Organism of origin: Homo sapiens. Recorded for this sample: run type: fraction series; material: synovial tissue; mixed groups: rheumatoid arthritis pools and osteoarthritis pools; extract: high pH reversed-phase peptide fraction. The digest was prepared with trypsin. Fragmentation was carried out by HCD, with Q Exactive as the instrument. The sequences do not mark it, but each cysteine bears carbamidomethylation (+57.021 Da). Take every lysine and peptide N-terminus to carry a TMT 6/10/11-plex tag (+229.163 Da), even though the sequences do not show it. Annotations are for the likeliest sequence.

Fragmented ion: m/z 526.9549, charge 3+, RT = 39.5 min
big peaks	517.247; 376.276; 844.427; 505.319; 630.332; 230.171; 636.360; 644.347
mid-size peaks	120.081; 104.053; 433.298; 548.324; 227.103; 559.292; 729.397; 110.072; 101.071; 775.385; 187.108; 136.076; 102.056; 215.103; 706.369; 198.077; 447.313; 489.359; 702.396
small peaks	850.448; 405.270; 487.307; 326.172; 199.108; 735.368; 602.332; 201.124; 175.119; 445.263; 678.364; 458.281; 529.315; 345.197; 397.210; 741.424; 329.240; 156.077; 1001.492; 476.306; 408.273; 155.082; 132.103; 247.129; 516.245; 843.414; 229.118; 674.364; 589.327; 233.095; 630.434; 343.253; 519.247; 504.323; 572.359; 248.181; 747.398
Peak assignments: 376.276 -> y1 +K, 505.319 -> y2 +E, 636.360 -> y3 +M, 850.448 -> y5 +DV, 589.327 -> y8^2 +DIV, 345.197 -> b1 +D, 517.247 -> b3 +GD, 630.332 -> b4 +I, 729.397 -> b5 +V, 844.427 -> b6 +D, 487.307 -> y2-18, 602.332 -> a4, 187.108 -> internal-VD-28, 201.124 -> internal-DI-28, 215.103 -> internal-VD, 229.118 -> internal-DI, 102.056 -> imm E, 104.053 -> imm M, 230.171 -> whole tag
Call: DGDIVDVMEK (almost certain)
Modifications: only the fixed ones | Theoretical neutral mass: 1577.8377 Da | Error: +3.3 ppm | Explained intensity: 62% | Backbone bonds with an ion: 9 of 9 | Taxon: Homo sapiens | Neutral mass: 1577.843 Da | Order not fixed by the main ion series: none